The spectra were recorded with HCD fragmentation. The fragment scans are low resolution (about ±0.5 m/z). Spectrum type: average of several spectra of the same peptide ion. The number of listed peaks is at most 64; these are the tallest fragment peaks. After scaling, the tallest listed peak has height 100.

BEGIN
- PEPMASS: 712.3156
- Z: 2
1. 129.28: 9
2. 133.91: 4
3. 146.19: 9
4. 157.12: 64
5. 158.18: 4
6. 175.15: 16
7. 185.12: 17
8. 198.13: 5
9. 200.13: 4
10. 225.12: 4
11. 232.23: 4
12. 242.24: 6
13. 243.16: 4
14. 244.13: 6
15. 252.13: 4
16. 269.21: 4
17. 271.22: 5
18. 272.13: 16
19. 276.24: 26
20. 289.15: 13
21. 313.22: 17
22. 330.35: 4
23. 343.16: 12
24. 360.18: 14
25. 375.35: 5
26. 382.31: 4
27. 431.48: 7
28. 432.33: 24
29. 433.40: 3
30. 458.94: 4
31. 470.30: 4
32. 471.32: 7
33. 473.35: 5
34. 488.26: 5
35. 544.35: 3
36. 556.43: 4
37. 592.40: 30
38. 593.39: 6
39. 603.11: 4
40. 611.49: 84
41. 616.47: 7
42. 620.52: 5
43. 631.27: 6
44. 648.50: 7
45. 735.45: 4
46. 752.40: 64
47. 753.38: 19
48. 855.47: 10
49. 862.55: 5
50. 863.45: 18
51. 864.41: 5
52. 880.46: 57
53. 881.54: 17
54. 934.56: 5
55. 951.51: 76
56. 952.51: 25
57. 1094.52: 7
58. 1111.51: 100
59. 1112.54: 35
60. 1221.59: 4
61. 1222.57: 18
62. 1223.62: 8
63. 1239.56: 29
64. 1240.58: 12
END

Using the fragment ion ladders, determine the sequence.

Precursor: m/z 712.3156; charge: 2+; neutral mass: 1422.617 Da.

y-ion ladder, read starting at the C-terminus, from H2O plus a proton (19.018):
y1 175.15: +156.13 = R
y2 276.24: +101.09 = T
y3 375.35: +99.11 = V
y4 432.33: +56.98 = G
y? 592.40: +160.07 = a gap that may be C + G (this step gives no order)
y? 752.40: +160.00 = a gap that may be C + G (this step gives no order)
y? 880.46: +128.06 = K/Q
y? 951.51: +71.05 = A
y? 1111.51: +160.00 = a gap that may be C + G (this step gives no order)
y? 1239.56: +128.05 = K/Q
From the final y ion to the whole peptide (MH+): 184.06 = a gap that may be A + L/I, or P + S (this step gives no order)

Beginning at a proton (1.007), read the b ions from the N-terminus:
b2 185.12: +184.11 = a gap that may be A + L/I, or P + S (this step gives no order)
b3 313.22: +128.10 = K/Q
b? 473.35: +160.13 = a gap that may be C + G (this step gives no order)
b? 544.35: +71.00 = A

Together the steps give {184.11}(K/Q){160.13}A(K/Q){160.00}{160.07}GVTR, with each open stretch written as its mass.

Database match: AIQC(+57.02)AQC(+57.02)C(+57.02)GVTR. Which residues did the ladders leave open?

AI accounts for the 184.11 gap (calc. 184.121).
C(+57.02) accounts for the 160.13 gap (calc. 160.031).
C(+57.02) accounts for the 160.00 gap (calc. 160.031).
C(+57.02) accounts for the 160.07 gap (calc. 160.031).
Its calculated mass is 1422.617 Da, and the precursor gives 1422.617.

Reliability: very high, 99%
Peaks accounted for:
1111.51: y(9)
611.49: y(10)-H2O^2
951.51: y(8)
752.40: y(6)
157.12: a(2)
880.46: y(7)
1112.54: y(9) isotope
592.40: y(5)
1239.56: y(10)
276.24: y(2)
952.51: y(8) isotope
432.33: y(4)
753.38: y(6) isotope
1222.57: y(10)-NH3
863.45: y(7)-NH3
185.12: b(2)
881.54: y(7) isotope
313.22: b(3)
175.15: y(1)
1240.58: y(10) isotope
1223.62: y(10)-NH3 isotope
1094.52: y(9)-NH3
593.39: y(5) isotope
473.35: b(4)
864.41: y(7)-NH3 isotope
375.35: y(3)
620.52: y(10)^2
862.55: y(7)-H2O
556.43: y(9)^2
735.45: y(6)-NH3
544.35: b(5)
433.40: y(4) isotope